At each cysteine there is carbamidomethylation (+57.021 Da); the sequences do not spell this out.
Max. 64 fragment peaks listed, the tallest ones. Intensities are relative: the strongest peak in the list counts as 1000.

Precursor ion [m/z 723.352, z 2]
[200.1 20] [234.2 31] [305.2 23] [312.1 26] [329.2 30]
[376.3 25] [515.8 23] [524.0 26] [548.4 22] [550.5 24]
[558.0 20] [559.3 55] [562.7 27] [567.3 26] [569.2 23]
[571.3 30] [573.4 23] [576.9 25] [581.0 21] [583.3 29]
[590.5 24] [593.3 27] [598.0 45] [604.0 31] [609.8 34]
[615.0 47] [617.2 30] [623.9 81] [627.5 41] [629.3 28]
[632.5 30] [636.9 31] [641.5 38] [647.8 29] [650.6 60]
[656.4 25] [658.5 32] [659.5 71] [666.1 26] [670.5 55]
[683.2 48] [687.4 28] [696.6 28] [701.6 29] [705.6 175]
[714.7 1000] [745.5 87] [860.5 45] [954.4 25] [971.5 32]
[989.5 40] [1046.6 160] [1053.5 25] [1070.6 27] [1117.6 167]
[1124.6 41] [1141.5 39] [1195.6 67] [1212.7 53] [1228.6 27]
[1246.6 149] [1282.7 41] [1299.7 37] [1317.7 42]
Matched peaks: y2 +SK = 234.2, y3 +A = 305.2, y4 +A = 376.3, y7 +NRV = 745.5, y8 +D = 860.5, y9 +E = 989.5, y10 +G = 1046.6, y11 +A = 1117.6, y11^2 = 559.3, y12 +E = 1246.6, y12^2 = 623.9, y13 +A = 1317.7, b2 +QA = 200.1, b3 +E = 329.2, b10 = 1070.6, b11 +A = 1141.5, b12 +A = 1212.7, y12-18 = 1228.6, b3-17 = 312.1, b6-17 = 569.2, b7-18 = 683.2, b9-17 = 954.4, b10-17 = 1053.5, b11-17 = 1124.6, b12-17 = 1195.6, b13-17 = 1282.7, precursor-18^2 = 714.7
Peptide call: QAEAGEDNRVAASK, probability 99%
Modifications: none
Molecular formula: C57H96N20O24
Monoisotopic mass: 1444.6906 Da
Intensity explained: 64%
Backbone bonds with an ion: 10 of 13
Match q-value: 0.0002

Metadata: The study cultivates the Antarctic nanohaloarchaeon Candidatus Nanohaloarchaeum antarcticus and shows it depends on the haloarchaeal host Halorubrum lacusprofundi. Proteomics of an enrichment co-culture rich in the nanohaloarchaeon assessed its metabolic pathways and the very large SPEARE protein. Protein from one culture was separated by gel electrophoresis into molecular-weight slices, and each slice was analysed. Protein cleavage by trypsin. Instrument used: Orbitrap Fusion Lumos. Fragment masses are of low resolution, good to about 0.5 m/z.